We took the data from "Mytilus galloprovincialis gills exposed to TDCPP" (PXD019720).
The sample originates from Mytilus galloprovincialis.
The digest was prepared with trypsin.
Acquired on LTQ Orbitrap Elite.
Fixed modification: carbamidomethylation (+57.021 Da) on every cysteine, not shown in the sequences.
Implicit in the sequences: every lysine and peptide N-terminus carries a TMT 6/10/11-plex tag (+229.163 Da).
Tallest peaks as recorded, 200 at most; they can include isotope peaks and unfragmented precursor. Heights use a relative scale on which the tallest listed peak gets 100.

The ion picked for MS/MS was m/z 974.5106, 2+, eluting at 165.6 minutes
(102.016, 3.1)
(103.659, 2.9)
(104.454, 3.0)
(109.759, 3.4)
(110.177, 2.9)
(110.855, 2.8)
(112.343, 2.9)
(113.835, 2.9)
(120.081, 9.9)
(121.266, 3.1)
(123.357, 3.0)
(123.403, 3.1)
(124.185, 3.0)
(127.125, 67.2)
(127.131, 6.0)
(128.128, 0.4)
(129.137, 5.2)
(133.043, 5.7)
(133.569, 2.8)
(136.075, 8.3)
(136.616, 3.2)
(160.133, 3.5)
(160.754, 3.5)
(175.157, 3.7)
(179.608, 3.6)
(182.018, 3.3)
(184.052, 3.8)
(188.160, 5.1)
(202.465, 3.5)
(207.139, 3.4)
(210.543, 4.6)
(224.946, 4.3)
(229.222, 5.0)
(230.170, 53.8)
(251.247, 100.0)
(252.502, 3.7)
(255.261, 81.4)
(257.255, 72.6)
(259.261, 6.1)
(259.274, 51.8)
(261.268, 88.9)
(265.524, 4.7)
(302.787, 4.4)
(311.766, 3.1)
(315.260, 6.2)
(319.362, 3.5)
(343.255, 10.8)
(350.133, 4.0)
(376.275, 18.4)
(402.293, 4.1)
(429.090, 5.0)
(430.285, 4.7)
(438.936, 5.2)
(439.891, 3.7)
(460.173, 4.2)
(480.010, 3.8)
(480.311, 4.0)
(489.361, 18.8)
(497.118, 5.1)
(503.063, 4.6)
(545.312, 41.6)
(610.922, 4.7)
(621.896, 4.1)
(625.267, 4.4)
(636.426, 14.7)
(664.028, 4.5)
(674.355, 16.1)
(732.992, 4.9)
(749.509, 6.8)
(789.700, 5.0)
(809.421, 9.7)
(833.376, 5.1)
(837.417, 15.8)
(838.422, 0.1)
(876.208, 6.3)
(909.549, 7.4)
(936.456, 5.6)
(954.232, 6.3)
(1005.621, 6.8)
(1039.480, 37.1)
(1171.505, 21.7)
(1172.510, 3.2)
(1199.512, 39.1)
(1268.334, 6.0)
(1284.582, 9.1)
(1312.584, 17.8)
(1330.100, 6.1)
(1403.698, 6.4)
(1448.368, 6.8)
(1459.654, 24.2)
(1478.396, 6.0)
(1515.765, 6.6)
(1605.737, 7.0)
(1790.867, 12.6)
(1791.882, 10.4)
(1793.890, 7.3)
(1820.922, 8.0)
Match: LSDEYSDCIFLK
Conf.: firm
Elemental formula: C82[13C]8H140N16[15N]2O27S | Error: +0.1 ppm | Matched intensity: 42% | Bonds covered: 10 of 11 | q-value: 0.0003 | Measured neutral mass: 1947.007 Da | Residues the ladder does not order: S6-D7
Ions assigned:
120.081 F immonium
127.125 reporter ion
127.131 reporter ion
128.128 reporter ion
129.137 reporter ion
133.043 C(cam) immonium
136.075 Y immonium
230.170 whole tag
315.260 a1
343.255 b1
376.275 y1
402.293 a2
430.285 b2
489.361 y2
545.312 b3
636.426 y3
674.355 b4
749.509 y4
809.421 a5
837.417 b5
838.422 b5 M+1
909.549 y5
1039.480 b7
1171.505 a8
1172.510 a8 M+1
1199.512 b8
1312.584 b9
1403.698 y9
1459.654 b10
1605.737 y11